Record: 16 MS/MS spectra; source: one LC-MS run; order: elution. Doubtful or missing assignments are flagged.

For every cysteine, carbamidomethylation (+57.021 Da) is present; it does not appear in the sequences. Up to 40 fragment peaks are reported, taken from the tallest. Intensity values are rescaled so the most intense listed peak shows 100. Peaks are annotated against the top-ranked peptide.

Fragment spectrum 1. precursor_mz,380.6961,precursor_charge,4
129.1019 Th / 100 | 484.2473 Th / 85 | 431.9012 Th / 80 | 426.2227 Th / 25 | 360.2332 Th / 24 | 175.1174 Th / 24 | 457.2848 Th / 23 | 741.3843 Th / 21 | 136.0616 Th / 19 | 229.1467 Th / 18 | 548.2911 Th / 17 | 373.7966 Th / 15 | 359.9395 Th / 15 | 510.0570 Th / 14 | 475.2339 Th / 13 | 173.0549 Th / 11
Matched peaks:
  175.12 y1 +R
  360.23 y3 +GK
  457.28 y4 +P
  229.15 y4²⁺
  484.25 y9-H3PO4²⁺
  548.29 y10-H3PO4²⁺
ID: KPTKPESQS[Phospho]PGKR
P(correct): 70%
Also possible: KPTKPES[Phospho]QSPGKR 20%
The site of the modification is ambiguous.
Protein match: BCL-6 corepressor-like protein 1 (BCORL1, Q5H9F3) | Protein's organism: Homo sapiens

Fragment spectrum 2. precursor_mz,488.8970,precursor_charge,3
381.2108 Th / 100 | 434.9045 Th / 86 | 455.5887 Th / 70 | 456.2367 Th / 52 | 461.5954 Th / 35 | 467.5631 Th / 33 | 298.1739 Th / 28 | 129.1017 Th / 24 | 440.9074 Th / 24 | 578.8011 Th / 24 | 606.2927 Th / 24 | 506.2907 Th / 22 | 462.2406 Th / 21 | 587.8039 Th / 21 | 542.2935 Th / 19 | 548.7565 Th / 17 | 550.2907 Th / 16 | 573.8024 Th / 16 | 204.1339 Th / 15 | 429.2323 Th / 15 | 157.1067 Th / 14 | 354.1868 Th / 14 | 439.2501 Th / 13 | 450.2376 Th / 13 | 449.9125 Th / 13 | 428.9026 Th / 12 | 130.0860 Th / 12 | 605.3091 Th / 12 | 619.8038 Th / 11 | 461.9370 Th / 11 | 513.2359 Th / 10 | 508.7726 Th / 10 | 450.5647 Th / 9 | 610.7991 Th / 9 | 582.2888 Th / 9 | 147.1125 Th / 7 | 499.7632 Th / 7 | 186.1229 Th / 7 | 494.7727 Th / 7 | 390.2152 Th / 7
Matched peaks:
  147.11 y1 +K
  204.13 y2 +G
  606.29 y6
  298.17 b6²⁺
  129.10 y1-H2O
  130.09 y1-NH3
  186.12 y2-H2O
  542.29 y6-CH4SO
  381.21 b8-H3PO4²⁺
  513.24 b10-H2O²⁺
  508.77 b11-H3PO4²⁺
  548.76 b11-H2O²⁺
  582.29 b12-H3PO4²⁺
  610.80 b13-H3PO4²⁺
  456.24 precursor-H3PO4³⁺
  467.56 precursor-CH4SO³⁺
ID: RPAGGRPS[Phospho]PSAM[Oxidation]GK
P(correct): 90%
PTMs: phosphorylation on S8 and oxidation on M12 | Molecular formula: C56H98N21O21PS | Calculated monoisotopic mass: 1463.6704 Da | Protein match: La-related protein 4B (LARP4B, Q92615) | Protein's organism: Homo sapiens

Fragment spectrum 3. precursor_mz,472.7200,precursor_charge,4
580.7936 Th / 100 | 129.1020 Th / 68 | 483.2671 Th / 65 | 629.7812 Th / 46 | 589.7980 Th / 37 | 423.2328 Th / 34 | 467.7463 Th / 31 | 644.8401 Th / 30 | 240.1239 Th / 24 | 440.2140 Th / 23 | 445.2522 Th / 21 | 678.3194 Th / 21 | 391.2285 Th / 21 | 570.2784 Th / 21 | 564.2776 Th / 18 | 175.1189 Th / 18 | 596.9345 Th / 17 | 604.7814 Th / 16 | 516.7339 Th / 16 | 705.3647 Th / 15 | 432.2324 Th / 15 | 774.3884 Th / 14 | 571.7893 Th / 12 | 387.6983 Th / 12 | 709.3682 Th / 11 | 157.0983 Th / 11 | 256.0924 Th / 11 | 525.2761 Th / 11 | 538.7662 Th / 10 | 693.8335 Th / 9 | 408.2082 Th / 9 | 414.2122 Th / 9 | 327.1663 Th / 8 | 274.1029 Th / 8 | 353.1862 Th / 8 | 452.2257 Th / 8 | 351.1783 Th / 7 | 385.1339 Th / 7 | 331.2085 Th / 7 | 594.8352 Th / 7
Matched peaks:
  175.12 y1 +R
  483.27 y4 +PPN
  516.73 y8²⁺
  629.78 y10²⁺ +PE
  693.83 y11²⁺ +K
  596.93 y15³⁺
  157.10 b2 +VG
  467.75 y8-H3PO4²⁺
  580.79 y10-H3PO4²⁺
  644.84 y11-H3PO4²⁺
  709.37 y12-H3PO4²⁺
  129.10 a2
  256.09 int GDT-H2O
  274.10 int GDT
ID: VGDTEKPEPERS[Phospho]PPNR
P(correct): 99%
PTMs: phosphorylation on S12 | Molecular formula: C75H123N24O31P | Calculated monoisotopic mass: 1886.8524 Da | Protein match: Splicing factor C9orf78 (C9orf78, Q9NZ63) | Protein's organism: Homo sapiens

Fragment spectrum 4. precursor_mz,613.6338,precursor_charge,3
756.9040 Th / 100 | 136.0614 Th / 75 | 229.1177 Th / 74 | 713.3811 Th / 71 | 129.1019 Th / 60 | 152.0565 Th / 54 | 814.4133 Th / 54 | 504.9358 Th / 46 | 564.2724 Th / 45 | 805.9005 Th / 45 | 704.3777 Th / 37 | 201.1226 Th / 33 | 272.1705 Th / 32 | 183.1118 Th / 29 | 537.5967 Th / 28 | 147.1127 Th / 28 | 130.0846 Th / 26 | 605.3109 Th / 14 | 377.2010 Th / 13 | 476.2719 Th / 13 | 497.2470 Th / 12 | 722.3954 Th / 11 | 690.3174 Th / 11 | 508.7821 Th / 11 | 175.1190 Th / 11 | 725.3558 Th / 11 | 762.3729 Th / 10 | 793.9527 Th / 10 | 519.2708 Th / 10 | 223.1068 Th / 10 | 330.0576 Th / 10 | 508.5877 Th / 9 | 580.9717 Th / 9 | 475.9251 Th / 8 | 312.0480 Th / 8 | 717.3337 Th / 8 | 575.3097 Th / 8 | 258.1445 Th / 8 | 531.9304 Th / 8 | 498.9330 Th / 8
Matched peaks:
  147.11 y1 +K
  377.20 y3 +TE
  476.27 y4 +V
  605.31 y5 +E
  704.38 y6 +V
  508.78 y9²⁺ +PSK
  762.37 y13²⁺
  508.59 y13³⁺
  537.60 y14³⁺ +S
  229.12 b2 +LD
  129.10 y1-H2O
  130.08 y1-NH3
  258.14 y2-H2O
  713.38 y13-H3PO4²⁺
  756.90 y14-H3PO4²⁺
  814.41 y15-H3PO4²⁺
  725.36 b7-H3PO4
  519.27 b10-H3PO4²⁺
  201.12 a2
  580.97 precursor-H3PO4³⁺
ID: LDSPSRS[Phospho]PSKVEVTEK
P(correct): 70%
Also possible: LDSPS[Phospho]RSPSKVEVTEK 25%; LDSPSRSPS[Phospho]KVEVTEK 5%
The site of the modification is ambiguous.
Protein match: Phospholipid transfer protein C2CD2L (C2CD2L, O14523) | Protein's organism: Homo sapiens

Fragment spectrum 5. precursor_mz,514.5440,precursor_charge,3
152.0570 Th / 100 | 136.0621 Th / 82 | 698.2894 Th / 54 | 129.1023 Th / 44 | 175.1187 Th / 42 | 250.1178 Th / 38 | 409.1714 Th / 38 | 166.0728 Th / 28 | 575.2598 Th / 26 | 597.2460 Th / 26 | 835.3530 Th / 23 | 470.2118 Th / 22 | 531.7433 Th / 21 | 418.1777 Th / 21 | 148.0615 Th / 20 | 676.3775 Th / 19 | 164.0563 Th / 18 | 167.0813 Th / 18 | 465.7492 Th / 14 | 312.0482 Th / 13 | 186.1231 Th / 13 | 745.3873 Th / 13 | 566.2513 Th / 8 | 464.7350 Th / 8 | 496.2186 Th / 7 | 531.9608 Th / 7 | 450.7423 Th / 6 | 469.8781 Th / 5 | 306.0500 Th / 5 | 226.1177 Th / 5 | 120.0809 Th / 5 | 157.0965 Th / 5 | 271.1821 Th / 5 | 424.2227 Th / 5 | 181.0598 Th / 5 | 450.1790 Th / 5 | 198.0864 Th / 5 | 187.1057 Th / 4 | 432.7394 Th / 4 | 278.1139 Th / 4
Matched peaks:
  175.12 y1 +R
  450.18 y3 +CD
  597.25 y4 +F
  698.29 y5 +T
  835.35 y6 +H
  418.18 y6²⁺
  496.22 y8²⁺ +GV
  531.74 y9²⁺ +A
  575.26 y10²⁺ +S
  409.17 y6-H2O²⁺
  566.25 y10-H2O²⁺
  198.09 b2-H3PO4
  120.08 immonium F
ID: QS[Phospho]PSAGVHTFCDR
P(correct): 95%
PTMs: phosphorylation on S2 | Molecular formula: C60H93N20O24PS | Calculated monoisotopic mass: 1540.6130 Da | Protein match: WD and tetratricopeptide repeats protein 1 (WDTC1, Q8N5D0) | Protein's organism: Homo sapiens

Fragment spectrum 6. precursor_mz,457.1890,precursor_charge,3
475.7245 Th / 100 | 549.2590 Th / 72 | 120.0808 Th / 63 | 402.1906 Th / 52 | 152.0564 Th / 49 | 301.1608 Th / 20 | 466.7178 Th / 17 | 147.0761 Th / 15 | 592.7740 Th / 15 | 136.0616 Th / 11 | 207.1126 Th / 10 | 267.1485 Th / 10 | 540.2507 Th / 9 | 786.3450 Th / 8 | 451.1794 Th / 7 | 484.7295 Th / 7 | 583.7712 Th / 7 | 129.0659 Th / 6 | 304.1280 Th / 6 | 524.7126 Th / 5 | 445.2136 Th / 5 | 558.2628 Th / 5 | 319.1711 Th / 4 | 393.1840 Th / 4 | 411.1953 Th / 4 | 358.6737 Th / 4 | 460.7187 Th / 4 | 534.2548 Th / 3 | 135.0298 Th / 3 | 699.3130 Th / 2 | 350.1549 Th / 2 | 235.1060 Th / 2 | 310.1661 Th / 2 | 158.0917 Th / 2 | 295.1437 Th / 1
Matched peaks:
  319.17 y3 +GSR
  350.15 y6²⁺ +RGS[Phospho]
  451.18 y8²⁺ +SD
  524.71 y9²⁺ +F
  158.09 y1-NH3
  301.16 y3-H2O
  445.21 y5-H3PO4
  358.67 y7-H3PO4²⁺
  402.19 y8-H3PO4²⁺
  475.72 y9-H3PO4²⁺
  549.26 y10-H3PO4²⁺
  592.77 y11-H3PO4²⁺
  304.13 b3-H2O
  147.08 a2
  207.11 int SF-CO
  235.11 int SF
  267.15 int FF-CO
  295.14 int FF
  120.08 immonium F
ID: SSFFSDRGS[Phospho]GSR
P(correct): 90%
Also possible: SSFFSDRGSGS[Phospho]R 5%
The site of the modification is ambiguous.
PTMs: phosphorylation on S9 | Molecular formula: C53H81N18O23P | Calculated monoisotopic mass: 1368.5460 Da | Protein match: ATP-dependent RNA helicase DDX3X (DDX3X, O00571) | Protein's organism: Homo sapiens

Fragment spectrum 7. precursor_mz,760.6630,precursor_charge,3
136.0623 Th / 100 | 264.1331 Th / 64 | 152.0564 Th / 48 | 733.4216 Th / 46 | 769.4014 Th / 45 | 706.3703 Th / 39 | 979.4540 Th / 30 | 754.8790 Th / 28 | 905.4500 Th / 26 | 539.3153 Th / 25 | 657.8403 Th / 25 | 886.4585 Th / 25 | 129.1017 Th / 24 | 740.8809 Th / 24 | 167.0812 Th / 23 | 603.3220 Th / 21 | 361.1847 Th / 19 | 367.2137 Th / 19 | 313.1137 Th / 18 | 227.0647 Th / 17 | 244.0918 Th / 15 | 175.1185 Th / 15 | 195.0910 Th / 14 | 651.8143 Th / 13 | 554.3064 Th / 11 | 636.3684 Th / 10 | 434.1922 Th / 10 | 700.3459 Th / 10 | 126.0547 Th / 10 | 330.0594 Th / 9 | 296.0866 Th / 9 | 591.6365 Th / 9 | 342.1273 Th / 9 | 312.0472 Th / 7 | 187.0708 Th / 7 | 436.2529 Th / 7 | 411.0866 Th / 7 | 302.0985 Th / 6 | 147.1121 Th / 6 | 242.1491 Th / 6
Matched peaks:
  147.11 y1 +K
  539.32 y5
  636.37 y6 +P
  733.42 y7 +P
  367.21 y7²⁺
  657.84 y12²⁺
  706.37 y13²⁺ +P
  244.09 b2 +DQ
  411.09 b3 +S[Phospho]
  129.10 y1-H2O
  740.88 y14-H3PO4²⁺
  886.46 y17-H3PO4²⁺
  227.06 b2-NH3
  313.11 b3-H3PO4
ID: DQS[Phospho]PPPS[Phospho]PPPSYHPPPPPTK
P(correct): 90%
PTMs: phosphorylation on S3 and phosphorylation on S7 | Molecular formula: C98H144N24O35P2 | Calculated monoisotopic mass: 2278.9701 Da | Protein match: NHS-like protein 3 (NHSL3, Q9P206) | Protein's organism: Homo sapiens

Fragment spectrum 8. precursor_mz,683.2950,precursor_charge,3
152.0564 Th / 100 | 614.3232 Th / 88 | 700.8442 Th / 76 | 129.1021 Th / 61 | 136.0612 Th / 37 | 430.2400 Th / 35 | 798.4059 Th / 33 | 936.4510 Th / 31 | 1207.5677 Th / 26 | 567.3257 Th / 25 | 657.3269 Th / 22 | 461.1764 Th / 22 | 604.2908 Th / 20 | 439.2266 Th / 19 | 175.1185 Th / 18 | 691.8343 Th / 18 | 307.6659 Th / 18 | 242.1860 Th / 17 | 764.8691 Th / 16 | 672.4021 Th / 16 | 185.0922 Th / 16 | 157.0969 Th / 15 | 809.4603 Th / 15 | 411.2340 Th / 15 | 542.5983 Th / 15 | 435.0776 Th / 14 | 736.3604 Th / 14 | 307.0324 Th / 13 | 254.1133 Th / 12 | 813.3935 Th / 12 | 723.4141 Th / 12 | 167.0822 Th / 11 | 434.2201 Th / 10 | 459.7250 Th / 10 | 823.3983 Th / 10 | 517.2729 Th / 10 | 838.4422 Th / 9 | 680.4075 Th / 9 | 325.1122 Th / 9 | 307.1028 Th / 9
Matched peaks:
  175.12 y1 +R
  672.40 y6
  809.46 y7 +H
  657.33 y13²⁺
  700.84 y14²⁺ +S
  736.36 y15²⁺ +A
  764.87 y16²⁺ +G
  813.39 y17²⁺ +P
  691.83 y14-H2O²⁺
  325.11 b4-H3PO4
ID: [Gln->pyro-Glu]-QS[Phospho]SGPGASSGTSGDHGELVVR
P(correct): 60%
Also possible: [Gln->pyro-Glu]-QSS[Phospho]GPGASSGTSGDHGELVVR 30%
The site of the modification is ambiguous.
Protein match: Isoform 3 of Elongation factor 1-delta (EEF1D, P29692-3) | Protein's organism: Homo sapiens

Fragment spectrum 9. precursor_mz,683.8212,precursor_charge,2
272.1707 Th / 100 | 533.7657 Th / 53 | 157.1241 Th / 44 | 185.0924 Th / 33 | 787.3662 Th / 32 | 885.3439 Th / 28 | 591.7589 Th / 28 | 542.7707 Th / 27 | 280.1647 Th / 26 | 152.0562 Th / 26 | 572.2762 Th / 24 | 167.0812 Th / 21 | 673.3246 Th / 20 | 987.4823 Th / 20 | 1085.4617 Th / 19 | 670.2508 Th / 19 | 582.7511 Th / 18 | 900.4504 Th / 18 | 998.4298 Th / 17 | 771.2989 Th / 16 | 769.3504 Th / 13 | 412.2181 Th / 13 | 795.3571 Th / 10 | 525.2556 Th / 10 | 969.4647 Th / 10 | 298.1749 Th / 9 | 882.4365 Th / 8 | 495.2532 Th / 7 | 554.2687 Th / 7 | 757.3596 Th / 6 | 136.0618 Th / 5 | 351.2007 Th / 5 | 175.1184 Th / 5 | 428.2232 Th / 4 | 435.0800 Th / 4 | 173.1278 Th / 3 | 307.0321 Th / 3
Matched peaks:
  175.12 y1 +R
  272.17 y2 +P
  670.25 y6
  771.30 y7 +T
  885.34 y8 +N
  998.43 y9 +L
  1085.46 y10 +S
  591.76 y11²⁺ +P
  428.22 y4-H3PO4
  572.28 y6-H3PO4
  673.32 y7-H3PO4
  787.37 y8-H3PO4
  900.45 y9-H3PO4
  987.48 y10-H3PO4
  542.77 y11-H3PO4²⁺
  582.75 y11-H2O²⁺
  351.20 b4-H2O
  167.08 int PS-H2O
  185.09 int PS
  280.16 int LPS-H2O
  298.17 int LPS
  412.22 int PSLN
ID: ALPSLNTGSSS[Phospho]PR
P(correct): 90%
Also possible: ALPSLNTGSS[Phospho]SPR 5%
The site of the modification is ambiguous.
PTMs: phosphorylation on S11 | Molecular formula: C53H92N17O23P | Calculated monoisotopic mass: 1365.6290 Da | Protein match: TRAF-type zinc finger domain-containing protein 1 (TRAFD1, O14545) | Protein's organism: Homo sapiens

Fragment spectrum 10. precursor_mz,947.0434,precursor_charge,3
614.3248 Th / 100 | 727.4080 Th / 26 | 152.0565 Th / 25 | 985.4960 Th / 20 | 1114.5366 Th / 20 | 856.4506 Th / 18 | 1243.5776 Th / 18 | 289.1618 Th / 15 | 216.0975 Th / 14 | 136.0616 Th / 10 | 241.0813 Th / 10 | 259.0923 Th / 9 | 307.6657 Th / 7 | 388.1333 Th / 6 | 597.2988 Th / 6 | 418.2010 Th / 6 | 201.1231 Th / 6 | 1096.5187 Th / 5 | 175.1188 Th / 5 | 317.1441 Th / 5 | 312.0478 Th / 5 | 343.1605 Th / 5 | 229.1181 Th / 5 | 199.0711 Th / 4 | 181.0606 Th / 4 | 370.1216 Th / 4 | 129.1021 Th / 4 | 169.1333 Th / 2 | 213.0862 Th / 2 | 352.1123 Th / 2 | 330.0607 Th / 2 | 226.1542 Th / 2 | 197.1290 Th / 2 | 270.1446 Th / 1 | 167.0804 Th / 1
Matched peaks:
  175.12 y1 +R
  289.16 y2 +N
  418.20 y3 +E
  614.32 y5 +PV
  307.67 y5²⁺
  727.41 y6 +L
  856.45 y7 +E
  985.50 y8 +E
  1114.54 y9 +E
  1243.58 y10 +E
  216.10 b2 +SQ
  317.14 b3 +T
  597.30 y5-NH3
  1096.52 y9-H2O
  199.07 b2-NH3
  169.13 int PV-CO
  197.13 int PV
  201.12 int VE-CO
  229.12 int VE
  241.08 int EE-H2O
  259.09 int EE
  343.16 int VEN
  370.12 int EEE-H2O
  388.13 int EEE
ID: SQTT[Phospho]TERDS[Phospho]DTDVEEEELPVENR
P(correct): 20%
Also possible: SQTTTERDS[Phospho]DT[Phospho]DVEEEELPVENR 20%; SQTTT[Phospho]ERDS[Phospho]DTDVEEEELPVENR 15%; SQTT[Phospho]TERDSDT[Phospho]DVEEEELPVENR 15%; none of these 30%
The site of the modification is ambiguous.

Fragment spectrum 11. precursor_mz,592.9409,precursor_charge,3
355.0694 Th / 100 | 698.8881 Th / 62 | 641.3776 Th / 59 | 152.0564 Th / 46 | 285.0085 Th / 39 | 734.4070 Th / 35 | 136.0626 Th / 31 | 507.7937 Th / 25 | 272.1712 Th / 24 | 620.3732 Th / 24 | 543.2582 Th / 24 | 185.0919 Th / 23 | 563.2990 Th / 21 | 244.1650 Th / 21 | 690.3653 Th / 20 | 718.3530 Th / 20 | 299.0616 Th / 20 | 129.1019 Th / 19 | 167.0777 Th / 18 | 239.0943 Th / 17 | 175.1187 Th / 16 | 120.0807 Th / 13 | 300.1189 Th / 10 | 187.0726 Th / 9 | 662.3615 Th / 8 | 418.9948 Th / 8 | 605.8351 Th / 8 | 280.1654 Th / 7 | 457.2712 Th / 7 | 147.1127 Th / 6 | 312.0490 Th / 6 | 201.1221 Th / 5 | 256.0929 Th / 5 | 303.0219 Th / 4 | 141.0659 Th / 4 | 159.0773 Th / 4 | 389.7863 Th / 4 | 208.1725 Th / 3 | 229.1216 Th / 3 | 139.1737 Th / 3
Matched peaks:
  147.11 y1 +K
  244.17 y2 +P
  718.35 y6
  185.09 b2 +[Acetyl]-AA
  300.12 b3 +D
  129.10 y1-H2O
  620.37 y6-H3PO4
  457.27 y8-H3PO4²⁺
  507.79 y9-H3PO4²⁺
  690.37 y12-H3PO4²⁺
ID: [Acetyl]-AADVS[Phospho]VTHRPPLS[Phospho]PK
P(correct): 98%
PTMs: acetylation on the N-terminus, phosphorylation on S5 and phosphorylation on S13 | Molecular formula: C71H119N21O28P2 | Calculated monoisotopic mass: 1775.8009 Da | Protein match: Ribonucleoprotein PTB-binding 1 (RAVER1, Q8IY67) | Protein's organism: Homo sapiens

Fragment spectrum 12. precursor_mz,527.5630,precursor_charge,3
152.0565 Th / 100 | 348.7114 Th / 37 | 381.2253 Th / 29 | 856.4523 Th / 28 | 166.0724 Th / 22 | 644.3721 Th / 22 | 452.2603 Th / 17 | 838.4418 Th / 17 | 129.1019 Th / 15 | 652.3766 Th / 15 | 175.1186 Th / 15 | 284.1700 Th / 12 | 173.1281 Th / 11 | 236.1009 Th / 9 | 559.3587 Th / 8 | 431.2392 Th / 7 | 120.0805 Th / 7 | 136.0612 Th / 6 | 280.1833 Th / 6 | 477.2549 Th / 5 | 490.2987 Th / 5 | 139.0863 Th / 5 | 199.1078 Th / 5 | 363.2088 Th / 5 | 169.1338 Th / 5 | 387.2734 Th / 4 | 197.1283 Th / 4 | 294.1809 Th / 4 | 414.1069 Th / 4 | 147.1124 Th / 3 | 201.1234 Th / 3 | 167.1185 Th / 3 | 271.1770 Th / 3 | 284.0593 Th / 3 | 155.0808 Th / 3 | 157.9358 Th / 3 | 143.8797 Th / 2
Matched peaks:
  147.11 y1 +K
  284.17 y2 +H
  381.23 y3 +P
  452.26 y4 +A
  652.38 y6 +SL
  838.44 y8 +GE
  129.10 y1-H2O
ID: S[Phospho]PS[Phospho]PTLGESLAPHK
P(correct): 75%
Also possible: S[Phospho]PSPT[Phospho]LGESLAPHK 10%; SPS[Phospho]PT[Phospho]LGESLAPHK 5%
The site of the modification is ambiguous.
Protein match: Pleckstrin homology-like domain family B member 1 (PHLDB1, Q86UU1) | Protein's organism: Homo sapiens

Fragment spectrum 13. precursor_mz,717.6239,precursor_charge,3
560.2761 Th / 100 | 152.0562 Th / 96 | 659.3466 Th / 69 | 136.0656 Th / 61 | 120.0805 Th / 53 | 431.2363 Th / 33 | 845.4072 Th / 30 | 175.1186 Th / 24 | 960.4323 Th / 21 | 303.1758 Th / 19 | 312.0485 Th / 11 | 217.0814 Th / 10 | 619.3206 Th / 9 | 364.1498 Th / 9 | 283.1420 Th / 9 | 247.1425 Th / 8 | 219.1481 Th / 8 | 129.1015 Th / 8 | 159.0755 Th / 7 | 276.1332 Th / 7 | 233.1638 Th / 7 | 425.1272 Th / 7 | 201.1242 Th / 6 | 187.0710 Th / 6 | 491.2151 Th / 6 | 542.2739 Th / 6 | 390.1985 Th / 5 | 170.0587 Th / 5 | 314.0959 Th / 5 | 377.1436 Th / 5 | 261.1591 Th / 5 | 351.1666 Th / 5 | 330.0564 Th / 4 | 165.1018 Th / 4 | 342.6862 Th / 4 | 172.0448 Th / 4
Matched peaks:
  175.12 y1 +R
  303.18 y2 +Q
  431.24 y3 +Q
  560.28 y4 +E
  659.35 y5 +V
  845.41 y7 +GE
  960.43 y8 +D
  159.08 b2 +AS
  377.14 b4 +MS
  187.07 int GE
  217.08 int SE
  233.16 int FL-CO
  261.16 int FL
  364.15 int SEF
  390.20 int EFL
  120.08 immonium F
ID: ASMSEFLES[Phospho]EDGEVEQQR
P(correct): 70%
Also possible: ASMS[Phospho]EFLESEDGEVEQQR 25%
The site of the modification is ambiguous.
Protein match: Polycomb protein SUZ12 (SUZ12, Q15022) | Protein's organism: Homo sapiens

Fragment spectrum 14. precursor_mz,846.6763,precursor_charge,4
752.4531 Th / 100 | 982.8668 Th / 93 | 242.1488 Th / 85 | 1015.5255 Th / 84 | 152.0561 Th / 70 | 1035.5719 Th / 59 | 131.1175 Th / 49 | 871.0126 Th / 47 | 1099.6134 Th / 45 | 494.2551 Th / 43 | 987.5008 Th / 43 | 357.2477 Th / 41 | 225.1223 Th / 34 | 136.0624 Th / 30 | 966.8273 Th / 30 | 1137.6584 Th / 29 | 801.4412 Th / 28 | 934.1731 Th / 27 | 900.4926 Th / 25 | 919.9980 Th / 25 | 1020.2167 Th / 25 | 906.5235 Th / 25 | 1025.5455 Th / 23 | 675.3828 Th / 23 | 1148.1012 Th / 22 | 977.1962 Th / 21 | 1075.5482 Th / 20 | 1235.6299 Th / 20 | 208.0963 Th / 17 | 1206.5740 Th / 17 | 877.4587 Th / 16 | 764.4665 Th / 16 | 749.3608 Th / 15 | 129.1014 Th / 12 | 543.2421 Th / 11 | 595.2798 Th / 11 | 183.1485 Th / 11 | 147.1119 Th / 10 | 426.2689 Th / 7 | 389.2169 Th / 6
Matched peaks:
  147.11 y1 +K
  357.25 y3 +PL
  1235.63 y10
  801.44 y13²⁺ +PLR
  242.15 b2 +IQ
  389.22 b3 +F
  749.36 b19³⁺
  129.10 y1-H2O
  426.27 y4-H3PO4
  764.47 y7-H3PO4
  1137.66 y10-H3PO4
  752.45 y13-H3PO4²⁺
  920.00 y16-H3PO4²⁺
  225.12 b2-NH3
ID: IQFTSLYHKEEAPAS[Phospho]PLRPLYPQIS[Phospho]PLK
P(correct): 85%
Also possible: none of these 15%
PTMs: phosphorylation on S15 and phosphorylation on S25 | Molecular formula: C151H237N37O47P2 | Calculated monoisotopic mass: 3382.6768 Da | Protein match: Forkhead box protein K1 (FOXK1, P85037) | Protein's organism: Homo sapiens

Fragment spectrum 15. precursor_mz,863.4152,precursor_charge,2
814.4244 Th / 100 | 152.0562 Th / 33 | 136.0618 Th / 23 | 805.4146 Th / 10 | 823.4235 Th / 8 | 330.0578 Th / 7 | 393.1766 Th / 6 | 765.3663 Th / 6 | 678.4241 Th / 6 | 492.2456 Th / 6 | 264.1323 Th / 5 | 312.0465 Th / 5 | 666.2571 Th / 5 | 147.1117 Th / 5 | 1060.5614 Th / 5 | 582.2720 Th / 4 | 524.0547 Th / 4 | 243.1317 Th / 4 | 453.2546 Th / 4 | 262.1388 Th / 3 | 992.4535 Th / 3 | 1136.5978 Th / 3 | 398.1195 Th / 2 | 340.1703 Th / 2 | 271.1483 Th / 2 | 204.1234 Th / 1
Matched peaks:
  147.11 y1 +K
  262.14 y2 +D
  393.18 y3 +M
  492.25 y4 +V
  1060.56 y9
  271.15 b2 +RN
  666.26 b5 +S[Phospho]LD
  992.45 b8 +QVV
  340.17 b3-H3PO4
  453.25 b4-H3PO4
  1136.60 b10-H3PO4
  814.42 precursor-H3PO4²⁺
  243.13 int LE
ID: RNS[Phospho]LDQVVLEVMDK
P(correct): 99%
PTMs: phosphorylation on S3 | Molecular formula: C69H121N20O27PS | Calculated monoisotopic mass: 1724.8168 Da | Protein match: Protein TESPA1 (TESPA1, A2RU30) | Protein's organism: Homo sapiens

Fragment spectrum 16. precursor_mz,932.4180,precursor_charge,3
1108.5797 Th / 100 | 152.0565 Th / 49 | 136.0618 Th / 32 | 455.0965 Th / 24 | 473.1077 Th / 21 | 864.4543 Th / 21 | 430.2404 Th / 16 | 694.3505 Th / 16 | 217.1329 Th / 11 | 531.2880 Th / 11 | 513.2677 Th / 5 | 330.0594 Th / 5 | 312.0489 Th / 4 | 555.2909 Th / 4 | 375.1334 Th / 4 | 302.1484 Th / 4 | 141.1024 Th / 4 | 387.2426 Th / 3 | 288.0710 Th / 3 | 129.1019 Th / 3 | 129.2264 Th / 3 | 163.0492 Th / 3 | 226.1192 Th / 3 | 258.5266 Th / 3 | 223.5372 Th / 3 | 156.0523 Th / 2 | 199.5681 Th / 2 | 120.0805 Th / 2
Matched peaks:
  430.24 y4
  531.29 y5 +T
  694.35 y6 +Y
  864.45 y8 +GL
  1108.58 y10 +PF
  513.27 b6-H3PO4
  302.15 int PFG
  120.08 immonium F
ID: S[Phospho]VSSVAGMGM[Oxidation]DPSTAGGVPFGLYTPASR
P(correct): 25%
Also possible: S[Phospho]VSSVAGM[Oxidation]GMDPSTAGGVPFGLYTPASR 15%; SVSS[Phospho]VAGM[Oxidation]GMDPSTAGGVPFGLYTPASR 10%; SVS[Phospho]SVAGM[Oxidation]GMDPSTAGGVPFGLYTPASR 10%; none of these 40%
The site of the modification is ambiguous.

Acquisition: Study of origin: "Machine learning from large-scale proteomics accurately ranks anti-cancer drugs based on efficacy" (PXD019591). Sample source (organism): Homo sapiens. Proteomic and phosphoproteomic profiling of a panel of AML, esophageal and hepatocellular carcinoma cell lines, each grown in three independent cultures, to train a machine learning model that ranks anti-cancer drugs by efficacy. Runs are basal profiles without drug treatment. Sample details: material: cancer cell line. The proteins had been digested by trypsin. Instrument = Q Exactive Plus.